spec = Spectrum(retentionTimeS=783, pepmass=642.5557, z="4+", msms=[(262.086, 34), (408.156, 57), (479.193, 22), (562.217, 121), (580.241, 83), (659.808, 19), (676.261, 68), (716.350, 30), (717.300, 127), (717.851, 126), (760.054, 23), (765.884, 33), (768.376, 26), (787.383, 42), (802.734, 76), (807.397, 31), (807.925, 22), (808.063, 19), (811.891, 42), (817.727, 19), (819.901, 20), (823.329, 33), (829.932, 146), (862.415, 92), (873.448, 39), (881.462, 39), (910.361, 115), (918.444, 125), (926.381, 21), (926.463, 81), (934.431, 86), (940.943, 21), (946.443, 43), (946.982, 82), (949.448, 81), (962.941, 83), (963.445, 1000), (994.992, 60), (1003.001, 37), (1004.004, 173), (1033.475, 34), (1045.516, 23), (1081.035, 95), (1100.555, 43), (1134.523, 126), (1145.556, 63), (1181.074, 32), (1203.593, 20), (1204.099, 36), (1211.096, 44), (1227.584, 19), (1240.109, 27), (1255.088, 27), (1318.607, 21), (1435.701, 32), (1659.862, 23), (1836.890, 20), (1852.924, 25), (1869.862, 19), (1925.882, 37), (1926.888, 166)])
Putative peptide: TC(+57.02)EATHKTSTSPIVKSFNRNEC(+57.02)
Confidence: confident
Modifications: carbamidomethylation on C2 and carbamidomethylation on C22
Elemental formula: C105H171N33O38S2
Calculated mass: 2566.1904 Da
Precursor error: +1.3 ppm
Explained intensity: 53%
Backbone bonds with an ion: 17 of 21
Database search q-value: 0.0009
Precursor neutral mass: 2566.194 Da
Interpreted peaks:
c18^2 1004.004
c15^2 829.932
c6 717.300
z12^2 717.851
c10 1134.523
z4 562.217
z7 910.361
z19^2 1081.035
z15^2 862.415
c5 580.241
c17^2 946.982
z16^2 926.463
c21^3 802.734
z5 676.261
z20^2 1145.556
z17^2 994.992
c3 408.156
c8 946.443
z14^2 811.891
c16^2 873.448
y17^2 1003.001
c21^2 13C 1204.099
b2 262.086
c9 1033.475
c14^2 765.884
z6 823.329
z12+1 1435.701
c13^2 716.350
z13^2 768.376
z16+1 1852.924
z18^2 1045.516
c4 479.193
c12 1318.607
y7 926.381
c21^2 1203.593
y14^2 819.901
c12^2 659.808

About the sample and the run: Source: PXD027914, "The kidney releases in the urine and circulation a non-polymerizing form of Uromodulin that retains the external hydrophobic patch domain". Source species: Homo sapiens. Proteins were subjected to digestion with chymotrypsin. Fragmentation type: EThcD.